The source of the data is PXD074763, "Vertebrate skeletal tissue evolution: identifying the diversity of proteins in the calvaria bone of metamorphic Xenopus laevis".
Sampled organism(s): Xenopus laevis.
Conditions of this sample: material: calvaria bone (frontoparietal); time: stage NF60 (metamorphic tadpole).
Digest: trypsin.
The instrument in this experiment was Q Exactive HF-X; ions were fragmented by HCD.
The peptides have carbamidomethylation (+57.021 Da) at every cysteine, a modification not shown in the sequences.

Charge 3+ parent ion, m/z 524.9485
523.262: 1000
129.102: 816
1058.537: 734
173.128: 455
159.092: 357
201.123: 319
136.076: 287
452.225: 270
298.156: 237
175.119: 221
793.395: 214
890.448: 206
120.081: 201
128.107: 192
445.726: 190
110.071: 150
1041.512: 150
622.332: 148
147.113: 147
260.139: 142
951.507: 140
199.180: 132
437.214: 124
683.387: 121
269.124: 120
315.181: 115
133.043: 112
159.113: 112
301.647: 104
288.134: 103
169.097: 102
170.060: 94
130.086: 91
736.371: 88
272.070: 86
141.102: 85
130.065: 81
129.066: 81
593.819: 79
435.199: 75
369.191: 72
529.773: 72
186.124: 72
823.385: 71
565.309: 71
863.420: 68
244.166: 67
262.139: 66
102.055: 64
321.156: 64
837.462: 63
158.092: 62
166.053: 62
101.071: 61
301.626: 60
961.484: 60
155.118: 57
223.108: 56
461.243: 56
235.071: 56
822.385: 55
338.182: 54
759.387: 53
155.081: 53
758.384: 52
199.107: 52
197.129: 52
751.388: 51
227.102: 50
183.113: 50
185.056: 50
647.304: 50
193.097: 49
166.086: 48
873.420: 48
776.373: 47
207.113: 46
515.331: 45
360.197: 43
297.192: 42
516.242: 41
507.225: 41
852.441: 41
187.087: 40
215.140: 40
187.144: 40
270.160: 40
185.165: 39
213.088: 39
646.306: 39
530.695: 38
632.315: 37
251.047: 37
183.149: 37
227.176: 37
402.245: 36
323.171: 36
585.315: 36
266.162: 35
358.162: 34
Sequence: VTWKPAPGNVANYR [99%]
Modified residues: none; Molecular formula: C72H109N21O19; Theoretical neutral mass: 1571.8209 Da; Precursor mass error: +1.8 ppm; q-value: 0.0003; Precursor neutral mass: 1571.824 Da; Order taken from the database: V1-T2
Matched peaks:
mz,ion
136.076,Y immonium
141.102,int(PA-CO)
155.081,int(PG)
158.092,y1-NH3
159.092,W immonium
169.097,int(PA)
173.128,a2
175.119,y1
183.113,b2-H2O
201.123,b2
260.139,int(TW-CO)
269.124,int(PGN)
288.134,int(TW)
297.192,int(KPA)
315.181,int(WK)
321.156,y2-NH3
323.171,int(PAPG)
338.182,y2
369.191,b3-H2O
435.199,y3-NH3
437.214,y8-NH3 2+
445.726,y8 2+
452.225,y3
523.262,y4
529.773,y10 2+
593.819,y11 2+
622.332,y5
683.387,b6
736.371,y6
776.373,y7-NH3
793.395,y7
837.462,b8
873.420,y8-NH3
890.448,y8
951.507,b9
961.484,y9
1041.512,y10-NH3
1058.537,y10